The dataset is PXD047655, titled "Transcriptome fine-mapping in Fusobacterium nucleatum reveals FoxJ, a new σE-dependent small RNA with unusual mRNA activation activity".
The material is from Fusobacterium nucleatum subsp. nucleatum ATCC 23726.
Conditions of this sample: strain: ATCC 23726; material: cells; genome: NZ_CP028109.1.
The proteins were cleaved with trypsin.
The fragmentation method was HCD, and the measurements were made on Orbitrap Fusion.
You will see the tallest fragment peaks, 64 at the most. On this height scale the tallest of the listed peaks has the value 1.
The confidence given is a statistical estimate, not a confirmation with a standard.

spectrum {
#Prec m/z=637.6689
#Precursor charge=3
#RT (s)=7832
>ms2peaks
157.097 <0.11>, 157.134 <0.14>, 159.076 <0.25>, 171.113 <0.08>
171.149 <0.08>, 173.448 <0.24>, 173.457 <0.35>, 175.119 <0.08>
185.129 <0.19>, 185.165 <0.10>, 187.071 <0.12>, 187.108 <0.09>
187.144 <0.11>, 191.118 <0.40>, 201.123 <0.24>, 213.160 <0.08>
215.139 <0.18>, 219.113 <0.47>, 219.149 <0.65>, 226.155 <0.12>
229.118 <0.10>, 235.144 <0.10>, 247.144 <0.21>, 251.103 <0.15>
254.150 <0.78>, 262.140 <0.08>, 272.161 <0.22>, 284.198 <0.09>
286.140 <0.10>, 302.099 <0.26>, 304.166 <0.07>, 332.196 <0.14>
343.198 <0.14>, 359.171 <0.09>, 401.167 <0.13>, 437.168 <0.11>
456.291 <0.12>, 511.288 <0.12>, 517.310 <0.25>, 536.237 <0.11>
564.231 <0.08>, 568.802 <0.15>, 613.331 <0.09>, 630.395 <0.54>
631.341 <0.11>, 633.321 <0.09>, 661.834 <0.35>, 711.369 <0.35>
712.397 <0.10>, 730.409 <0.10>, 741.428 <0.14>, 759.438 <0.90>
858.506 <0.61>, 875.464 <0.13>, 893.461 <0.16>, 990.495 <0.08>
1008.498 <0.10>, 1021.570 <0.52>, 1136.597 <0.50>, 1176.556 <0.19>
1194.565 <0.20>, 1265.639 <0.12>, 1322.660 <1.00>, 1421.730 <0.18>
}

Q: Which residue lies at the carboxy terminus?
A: Lysine, written K.

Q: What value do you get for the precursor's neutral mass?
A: 1909.985 Da, from (m/z − 1.00728) × 3.

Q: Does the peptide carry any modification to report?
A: The answer is no.

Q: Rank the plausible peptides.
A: GTIAFVGEDYVEIRVDK
P(correct): 99%
Other candidates: n/a

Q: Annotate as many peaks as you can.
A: y2 +DK at 262.140, y4 +RV at 517.310, y5 +I at 630.395, y6 +E at 759.438, y7 +V at 858.506, y8 +Y at 1021.570, y8(2+) at 511.288, y9 +D at 1136.597, y9(2+) at 568.802, y10 +E at 1265.639, y10(2+) at 633.321, y11 +G at 1322.660, y11(2+) at 661.834, y12 +V at 1421.730, y12(2+) at 711.369, b2 +GT at 159.076, b3 +I at 272.161, b4 +A at 343.198, y6-H2O at 741.428, b3-H2O at 254.150, VG internal at 157.097, IA-CO internal at 157.134, IA internal at 185.129, GE internal at 187.071, TI-CO internal at 187.144, AF-CO internal at 191.118, VE-CO internal at 201.123, TI internal at 215.139, AF internal at 219.113, FV-CO internal at 219.149, VE internal at 229.118, FV internal at 247.144, VGE internal at 286.140, GED internal at 302.099, FVG internal at 304.166, IAF internal at 332.196, VGED internal at 401.167

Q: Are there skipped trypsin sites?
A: 1, after R14.